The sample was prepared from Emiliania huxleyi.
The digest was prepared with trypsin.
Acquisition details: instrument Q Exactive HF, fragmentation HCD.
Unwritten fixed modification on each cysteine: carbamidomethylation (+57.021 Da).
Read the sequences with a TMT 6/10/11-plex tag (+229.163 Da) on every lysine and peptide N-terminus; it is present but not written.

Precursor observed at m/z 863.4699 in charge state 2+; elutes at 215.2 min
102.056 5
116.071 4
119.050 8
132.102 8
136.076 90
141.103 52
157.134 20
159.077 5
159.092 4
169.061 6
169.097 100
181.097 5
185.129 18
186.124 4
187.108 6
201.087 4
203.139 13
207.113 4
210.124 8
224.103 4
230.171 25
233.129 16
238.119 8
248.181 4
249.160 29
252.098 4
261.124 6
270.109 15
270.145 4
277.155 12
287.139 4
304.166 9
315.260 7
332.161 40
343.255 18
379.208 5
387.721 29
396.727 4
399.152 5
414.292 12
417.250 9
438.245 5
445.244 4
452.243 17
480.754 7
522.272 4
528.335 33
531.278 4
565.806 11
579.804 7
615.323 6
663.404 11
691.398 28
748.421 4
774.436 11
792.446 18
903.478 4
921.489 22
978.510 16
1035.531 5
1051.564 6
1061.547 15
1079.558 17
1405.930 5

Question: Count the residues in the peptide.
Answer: Number of residues: 14.

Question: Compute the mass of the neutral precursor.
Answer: Mass (neutral) 1724.925 Da, computed as (m/z − 1.00728) × 2.

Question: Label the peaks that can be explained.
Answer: 136.076 imm. Y | 332.161 int. PAY | 528.335 b3 | 691.398 b4 | 230.171 cleaved tag | 921.489 b6 | 185.129 y2-H2O | 343.255 b1 | 792.446 b5 | 1079.558 b8 | 978.510 b7 | 1061.547 b8-H2O | 203.139 y2 | 414.292 b2 | 774.436 b5-H2O | 663.404 a4 | 132.102 y1 | 315.260 a1 | 1051.564 a8 | 102.056 imm. E | 1035.531 y10 | 270.145 int. TPA | 445.244 int. PAYL | 748.421 y7 | 903.478 b6-H2O

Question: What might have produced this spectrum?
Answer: LANYTEGTPAYLAL
Estimated probability: 99%